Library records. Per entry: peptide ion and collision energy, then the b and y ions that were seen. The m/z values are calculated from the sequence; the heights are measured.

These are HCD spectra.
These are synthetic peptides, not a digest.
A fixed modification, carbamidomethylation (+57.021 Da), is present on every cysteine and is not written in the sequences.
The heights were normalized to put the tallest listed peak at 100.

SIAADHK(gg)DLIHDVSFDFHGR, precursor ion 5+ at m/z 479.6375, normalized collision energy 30
175.119 / 9 y1
185.103 / 51 y3^2
201.123 / 31 b2
232.140 / 45 y2
258.638 / 100 y4^2
272.160 / 2 b3
316.151 / 6 y5^2
369.199 / 52 y3
389.685 / 4 y6^2
406.188 / 44 y10^3
419.214 / 10 b7^2
433.201 / 19 y7^2
443.883 / 4 y11^3
481.577 / 7 y12^3
482.735 / 7 y8^2
516.268 / 30 y4
519.920 / 4 y13^3
540.249 / 17 y9^2
600.632 / 8 y14^3
608.778 / 46 y10^2
631.295 / 25 y5
646.319 / 9 y15^3
665.320 / 21 y11^2
684.661 / 13 y16^3
708.340 / 4 y17^3
765.389 / 3 b13^2
778.363 / 9 y6
779.376 / 9 y13^2
837.421 / 4 b7
865.395 / 42 y7
900.445 / 3 y14^2
964.464 / 8 y8
1079.490 / 9 y9
1216.549 / 2 y10

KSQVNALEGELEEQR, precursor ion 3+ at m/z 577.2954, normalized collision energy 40
175.119 / 50 y1
216.134 / 5 b2
279.156 / 17 b5^2
303.178 / 75 y2
314.674 / 14 b6^2
337.677 / 4 y5^2
344.193 / 13 b3
432.220 / 64 y3
435.738 / 1 b8^2
443.261 / 19 b4
464.248 / 1 b9^2
557.304 / 23 b5
561.263 / 100 y4
628.341 / 82 b6
674.347 / 82 y5
741.425 / 24 b7
803.389 / 15 y6
860.411 / 74 y7
870.468 / 6 b8
927.489 / 8 b9
989.453 / 41 y8
1056.532 / 7 b10
1102.537 / 2 y9

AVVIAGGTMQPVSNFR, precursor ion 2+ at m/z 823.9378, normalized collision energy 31
171.113 / 53 b2
175.119 / 11 y1
270.181 / 85 b3
322.187 / 3 y2
383.265 / 21 b4
436.230 / 2 y3
454.302 / 8 b5
523.262 / 15 y4
568.345 / 3 b7
622.331 / 2 y5
669.393 / 2 b8
719.383 / 78 y6
847.442 / 29 y7
978.483 / 29 y8
1079.530 / 17 y9
1136.552 / 29 y10
1193.573 / 100 y11
1264.610 / 86 y12
1377.694 / 19 y13

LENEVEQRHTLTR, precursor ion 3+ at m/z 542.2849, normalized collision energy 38
175.119 / 27 y1
243.134 / 18 b2
276.167 / 5 y2
357.177 / 4 b3
389.251 / 5 y3
392.233 / 4 y6^2
456.262 / 35 y7^2
490.298 / 11 y4
520.783 / 16 y8^2
570.318 / 31 y9^2
627.357 / 20 y5
634.839 / 18 y10^2
675.344 / 3 b11^2
691.860 / 100 y11^2
725.868 / 2 b12^2
756.382 / 70 y12^2

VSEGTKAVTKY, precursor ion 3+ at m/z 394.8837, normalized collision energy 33
182.081 / 100 y1
187.108 / 50 b2
310.176 / 93 y2
355.216 / 10 y6^2
411.224 / 47 y3
434.250 / 38 y8^2
498.772 / 14 y9^2
510.292 / 26 y4
542.288 / 63 y10^2
581.329 / 49 y5
673.352 / 63 b7
709.424 / 33 y6
810.472 / 10 y7
867.493 / 57 y8

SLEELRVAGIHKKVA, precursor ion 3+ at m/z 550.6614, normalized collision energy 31
201.123 / 49 b2
330.166 / 11 b3
459.209 / 9 b4
539.846 / 60 y10^2
572.293 / 2 b5
596.388 / 48 y11^2
660.909 / 54 y12^2
725.430 / 100 y13^2
781.972 / 1 y14^2
1078.684 / 3 y10